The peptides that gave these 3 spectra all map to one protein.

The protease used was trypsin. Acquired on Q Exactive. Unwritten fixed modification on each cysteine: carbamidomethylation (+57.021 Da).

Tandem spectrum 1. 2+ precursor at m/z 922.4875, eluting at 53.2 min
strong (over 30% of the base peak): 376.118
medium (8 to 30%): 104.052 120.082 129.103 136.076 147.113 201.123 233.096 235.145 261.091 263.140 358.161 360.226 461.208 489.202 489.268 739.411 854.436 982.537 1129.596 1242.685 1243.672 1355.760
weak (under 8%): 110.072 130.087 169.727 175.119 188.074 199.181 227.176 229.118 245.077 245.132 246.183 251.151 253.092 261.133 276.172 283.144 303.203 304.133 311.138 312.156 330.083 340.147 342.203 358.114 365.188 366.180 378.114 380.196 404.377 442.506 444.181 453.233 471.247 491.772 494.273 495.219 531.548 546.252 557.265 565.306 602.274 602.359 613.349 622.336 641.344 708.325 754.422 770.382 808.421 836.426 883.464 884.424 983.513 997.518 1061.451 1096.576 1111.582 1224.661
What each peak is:
147.11,y1 +K
246.18,y2 +V
303.20,y3 +G
360.23,y4 +G
489.27,y5 +E
602.36,y6 +L
739.41,y7 +H
854.44,y8 +D
982.54,y9 +K
491.77,y9²⁺
1129.60,y10 +F
565.31,y10²⁺
1242.69,y11 +L
1355.76,y12 +L
261.09,b2 +ME
376.12,b3 +D
489.20,b4 +I
129.10,y1-H2O
130.09,y1-NH3
836.43,y8-H2O
1111.58,y10-H2O
1224.66,y11-H2O
233.10,a2
461.21,a4
199.18,int IL-CO
201.12,int DI-CO
227.18,int IL
229.12,int DI
245.08,int ED
251.15,int HL
253.09,int DH
276.17,int FK
342.20,int DIL
358.16,int EDI
366.18,int DHL
380.20,int HLE
471.25,int EDIL
494.27,int KDHL
495.22,int DHLE
104.05,immonium M
110.07,immonium H
120.08,immonium F
Assignment: MEDILLFKDHLEGGVK, very high

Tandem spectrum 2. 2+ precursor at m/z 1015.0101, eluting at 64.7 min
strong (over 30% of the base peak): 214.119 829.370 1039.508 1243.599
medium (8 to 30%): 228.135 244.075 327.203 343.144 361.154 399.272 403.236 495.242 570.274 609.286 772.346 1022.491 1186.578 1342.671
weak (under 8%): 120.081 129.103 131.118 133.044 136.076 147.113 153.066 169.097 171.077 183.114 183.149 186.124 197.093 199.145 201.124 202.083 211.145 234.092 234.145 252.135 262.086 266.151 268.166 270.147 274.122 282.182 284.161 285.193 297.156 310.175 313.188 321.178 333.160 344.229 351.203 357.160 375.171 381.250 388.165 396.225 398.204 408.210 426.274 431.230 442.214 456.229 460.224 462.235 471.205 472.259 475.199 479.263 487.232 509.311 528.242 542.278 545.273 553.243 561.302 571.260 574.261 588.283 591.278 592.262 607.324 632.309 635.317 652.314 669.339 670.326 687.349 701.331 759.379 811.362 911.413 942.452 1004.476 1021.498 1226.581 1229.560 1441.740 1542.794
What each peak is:
147.11,y1 +K
234.15,y2 +S
321.18,y3 +S
408.21,y4 +S
495.24,y5 +S
609.29,y6 +N
772.35,y7 +Y
829.37,y8 +G
942.45,y9 +L
1039.51,y10 +P
1186.58,y11 +F
1243.60,y12 +G
1342.67,y13 +V
1441.74,y14 +V
1542.79,y15 +T
214.12,b2 +VN
327.20,b3 +I
487.23,b4 +C
588.28,b5 +T
687.35,b6 +V
129.10,y1-H2O
591.28,y6-H2O
592.26,y6-NH3
811.36,y8-H2O
1021.50,y10-H2O
1022.49,y10-NH3
1226.58,y12-NH3
197.09,b2-NH3
310.18,b3-NH3
570.27,b5-H2O
571.26,b5-NH3
669.34,b6-H2O
670.33,b6-NH3
186.12,a2
183.11,int TV-H2O
183.15,int PL-CO
199.15,int VV
201.12,int TV
202.08,int NS
211.15,int PL
228.14,int NI
234.09,int CT-CO
244.08,int CT-H2O
262.09,int CT
268.17,int PLG
274.12,int IC
343.14,int CTV-H2O
357.16,int ICT-H2O
361.15,int CTV
375.17,int ICT
388.17,int NIC
403.24,int VVGF
431.23,int PLGY
460.22,int CTVV
545.27,int PLGYN
632.31,int PLGYNS
120.08,immonium F
133.04,immonium C(cam)
136.08,immonium Y
Assignment: VNICTVVGFPLGYNSSSSK, very high

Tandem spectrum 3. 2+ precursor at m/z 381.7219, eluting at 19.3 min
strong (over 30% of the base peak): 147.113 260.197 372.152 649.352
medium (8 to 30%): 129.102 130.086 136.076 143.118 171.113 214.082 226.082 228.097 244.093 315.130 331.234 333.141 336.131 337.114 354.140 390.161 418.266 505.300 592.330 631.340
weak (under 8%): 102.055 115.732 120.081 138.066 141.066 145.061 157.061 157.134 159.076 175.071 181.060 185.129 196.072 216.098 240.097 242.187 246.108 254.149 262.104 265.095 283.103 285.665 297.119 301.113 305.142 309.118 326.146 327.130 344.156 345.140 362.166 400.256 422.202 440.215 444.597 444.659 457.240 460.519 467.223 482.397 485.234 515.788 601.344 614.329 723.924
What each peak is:
147.11,y1 +K
260.20,y2 +I
331.23,y3 +A
418.27,y4 +S
505.30,y5 +S
592.33,y6 +S
649.35,y7 +G
171.11,b2 +LG
129.10,y1-H2O
130.09,y1-NH3
242.19,y2-H2O
400.26,y4-H2O
631.34,y7-H2O
485.23,b6-H2O
143.12,a2
141.07,int SA-H2O
145.06,int GS
157.06,int SS-H2O
157.13,int AI-CO
159.08,int SA
175.07,int SS
185.13,int AI
228.10,int SSA-H2O
244.09,int SSS-H2O
246.11,int SSA
262.10,int SSS
333.14,int SSSA
Assignment: LGSSSAIK, very high

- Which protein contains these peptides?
  Deoxyribose-phosphate aldolase (deoC, A0AAE6IUU8, Treponema phagedenis).

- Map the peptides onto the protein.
  VNICTVVGFPLGYNSSSSK (57-75), MEDILLFKDHLEGGVK (165-180), LGSSSAIK (204-211).

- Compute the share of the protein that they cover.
  They cover 43 of 222 residues (19%).